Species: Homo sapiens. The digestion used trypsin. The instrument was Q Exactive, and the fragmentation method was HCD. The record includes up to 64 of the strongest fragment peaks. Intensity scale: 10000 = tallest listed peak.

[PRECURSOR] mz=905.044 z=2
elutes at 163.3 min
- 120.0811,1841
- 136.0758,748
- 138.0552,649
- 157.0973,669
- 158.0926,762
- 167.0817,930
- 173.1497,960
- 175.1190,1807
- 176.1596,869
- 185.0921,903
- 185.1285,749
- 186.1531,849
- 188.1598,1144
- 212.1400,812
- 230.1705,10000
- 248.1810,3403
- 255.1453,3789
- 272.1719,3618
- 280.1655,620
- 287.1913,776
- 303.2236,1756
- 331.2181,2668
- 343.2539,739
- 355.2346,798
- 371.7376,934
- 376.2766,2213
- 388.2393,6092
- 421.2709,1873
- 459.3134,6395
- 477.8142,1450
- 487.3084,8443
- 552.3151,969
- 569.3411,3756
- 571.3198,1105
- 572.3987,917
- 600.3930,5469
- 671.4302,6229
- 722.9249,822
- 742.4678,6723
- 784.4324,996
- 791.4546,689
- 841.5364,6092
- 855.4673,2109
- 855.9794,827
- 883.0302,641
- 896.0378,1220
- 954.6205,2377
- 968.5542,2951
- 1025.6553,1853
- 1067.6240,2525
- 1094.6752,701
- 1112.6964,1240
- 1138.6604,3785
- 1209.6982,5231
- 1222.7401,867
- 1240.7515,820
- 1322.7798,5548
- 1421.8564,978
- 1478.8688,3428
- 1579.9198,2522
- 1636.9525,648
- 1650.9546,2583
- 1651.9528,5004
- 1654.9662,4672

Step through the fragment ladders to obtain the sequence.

The precursor appears at m/z 905.044 with charge 2+; its neutral mass is 1808.073 Da.

y series (read from the C-terminus; start 19.018, water plus a proton):
y1 175.1190: +156.1012 = R
y2 272.1719: +97.0529 = P
y? 569.3411: +297.1692 = an unresolved gap
y? 784.4324: +215.0913 = a mass that would fit N + T, or Q + S
y? 855.4673: +71.0349 = A
y? 968.5542: +113.0869 = L/I
y? 1067.6240: +99.0698 = V
y? 1138.6604: +71.0364 = A
y? 1209.6982: +71.0378 = A
y? 1322.7798: +113.0816 = L/I
y? 1421.8564: +99.0766 = V
y? 1478.8688: +57.0124 = G
Taking the last y ion from MH+ leaves 330.21 = T with the terminal +229.16

b series from the N-terminal end, starting value H+ (1.007):
b1 331.2181: +330.2108 = T with the terminal +229.16
b2 388.2393: +57.0212 = G
b3 487.3084: +99.0691 = V
b4 600.3930: +113.0846 = L/I
b5 671.4302: +71.0372 = A
b6 742.4678: +71.0376 = A
b7 841.5364: +99.0686 = V
b8 954.6205: +113.0841 = L/I
b9 1025.6553: +71.0348 = A
b10 1112.6964: +87.0411 = S
b11 1240.7515: +128.0551 = Q

Putting the steps together: (+229.16)-TGVLAAVLASQ[gap 297.1692]PR. This is not a full sequence. Read L as L or I.

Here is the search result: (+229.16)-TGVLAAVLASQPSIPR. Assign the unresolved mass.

- PSI: calculated 297.169, observed 297.1692
Total: 1808.072 Da calculated, 1808.073 Da from the precursor.

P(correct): 99%
Interpreted peaks:
internal GV	157.0973
y1-NH3	158.0926
internal PS-H2O	167.0817
y1	175.1190
internal PS	185.0921
internal LA	185.1285
tag ion	230.1705
y2-NH3	255.1453
y2	272.1719
a1	303.2236
b1	331.2181
internal VLAA	355.2346
b2	388.2393
a3	459.3134
b3	487.3084
y5-NH3	552.3151
y5	569.3411
a4	572.3987
b4	600.3930
b5	671.4302
b6	742.4678
y7	784.4324
b7	841.5364
y8	855.4673
parent-H2O²⁺	896.0378
b8	954.6205
y9	968.5542
b9	1025.6553
y10	1067.6240
b10-H2O	1094.6752
b10	1112.6964
y11	1138.6604
y12	1209.6982
b11-H2O	1222.7401
b11	1240.7515
y13	1322.7798
y14	1421.8564
y15	1478.8688